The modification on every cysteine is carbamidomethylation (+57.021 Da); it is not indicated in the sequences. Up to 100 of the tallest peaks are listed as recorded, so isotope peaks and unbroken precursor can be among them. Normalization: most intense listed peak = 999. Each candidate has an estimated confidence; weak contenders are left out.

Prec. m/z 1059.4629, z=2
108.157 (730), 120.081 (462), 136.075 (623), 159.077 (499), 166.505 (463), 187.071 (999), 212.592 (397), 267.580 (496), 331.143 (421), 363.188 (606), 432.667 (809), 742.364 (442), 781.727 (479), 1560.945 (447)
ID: GEEYDDLLDEFMQAVTDK
ID confidence: 60%
Observed mass: 2116.911 Da
Peak identities:
* 187.071 = b2+
* 136.075 = Y immonium
* 363.188 = y3+
* 159.077 = a2+
* 120.081 = F immonium
* 331.143 = int MQA

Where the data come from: Biological source: Mus musculus. Experimental condition: strain: C57BL/6J; material: hippocampus; time: 7 days after status epilepticus induction. Proteolytic enzyme: trypsin. The experiment used Q Exactive as its mass spectrometer.